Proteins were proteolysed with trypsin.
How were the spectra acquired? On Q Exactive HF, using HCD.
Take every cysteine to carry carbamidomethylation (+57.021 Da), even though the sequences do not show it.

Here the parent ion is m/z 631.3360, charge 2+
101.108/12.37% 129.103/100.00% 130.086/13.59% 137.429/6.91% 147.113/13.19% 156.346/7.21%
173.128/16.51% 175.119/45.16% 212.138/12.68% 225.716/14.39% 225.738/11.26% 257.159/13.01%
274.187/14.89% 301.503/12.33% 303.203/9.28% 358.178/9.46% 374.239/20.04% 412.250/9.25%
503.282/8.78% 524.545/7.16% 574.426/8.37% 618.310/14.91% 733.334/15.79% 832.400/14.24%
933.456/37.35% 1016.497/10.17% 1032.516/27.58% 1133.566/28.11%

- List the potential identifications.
  KTVTVDDEAGVK, 99%

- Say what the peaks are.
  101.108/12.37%[a1] 129.103/100.00%[y1-H2O] 130.086/13.59%[y1-NH3] 137.429/6.91%[?] 147.113/13.19%[y1] 156.346/7.21%[?]
173.128/16.51%[?] 175.119/45.16%[?] 212.138/12.68%[b2-H2O] 225.716/14.39%[?] 225.738/11.26%[?] 257.159/13.01%[?]
274.187/14.89%[?] 301.503/12.33%[?] 303.203/9.28%[y3] 358.178/9.46%[?] 374.239/20.04%[y4] 412.250/9.25%[b4-H2O]
503.282/8.78%[y5] 524.545/7.16%[?] 574.426/8.37%[?] 618.310/14.91%[y6] 733.334/15.79%[y7] 832.400/14.24%[y8]
933.456/37.35%[y9] 1016.497/10.17%[b10] 1032.516/27.58%[y10] 1133.566/28.11%[y11]

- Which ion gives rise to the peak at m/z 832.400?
  m/z 832.400 is labelled y8, which refers to the last 8 residues (VDDEAGVK), charge 1+.

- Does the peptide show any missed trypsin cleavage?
  Cleavage did not occur after K1; the total is 1.

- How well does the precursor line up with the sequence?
  The calculated value is m/z 631.3353, and the resulting error is +1.0 ppm.

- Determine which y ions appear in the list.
  y1, y3, y4, y5, y6, y7, y8, y9, y10 and y11.